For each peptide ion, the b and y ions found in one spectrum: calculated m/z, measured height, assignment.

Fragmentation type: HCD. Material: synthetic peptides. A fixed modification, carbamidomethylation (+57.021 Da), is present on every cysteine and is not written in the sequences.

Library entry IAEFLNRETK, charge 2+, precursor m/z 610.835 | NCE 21
BEGIN PEAKS
248.16;100% "y2"
973.51;90% "b8"
518.77;64% "y8(2+)"
554.29;54% "y9(2+)"
185.13;27% "b2"
647.35;27% "y5"
1074.56;24% "b9"
907.50;24% "y7"
760.43;22% "y6"
314.17;22% "b3"
454.25;21% "y7(2+)"
147.11;20% "y1"
461.24;10% "b4"
537.78;8% "b9(2+)"
574.32;6% "b5"
377.20;4% "y3"
1107.58;3% "y9"
END PEAKS

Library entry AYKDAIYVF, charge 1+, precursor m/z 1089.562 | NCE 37
BEGIN PEAKS
478.23;100% "b4"
549.27;69% "b5"
235.11;19% "b2"
662.35;16% "b6"
363.20;10% "b3"
825.41;4% "b7"
265.15;4% "y2"
166.09;2% "y1"
924.48;2% "b8"
541.30;2% "y4"
END PEAKS

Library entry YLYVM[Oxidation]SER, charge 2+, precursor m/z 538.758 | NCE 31
BEGIN PEAKS
800.36;100% "y6"
277.15;40% "b2"
637.30;40% "y5"
538.23;35% "y4"
913.44;14% "y7"
391.19;11% "y3"
175.12;8% "y1"
400.68;8% "y6(2+)"
440.22;6% "b3"
319.15;4% "y5(2+)"
457.23;1% "y7(2+)"
304.16;1% "y2"
269.62;1% "y4(2+)"
END PEAKS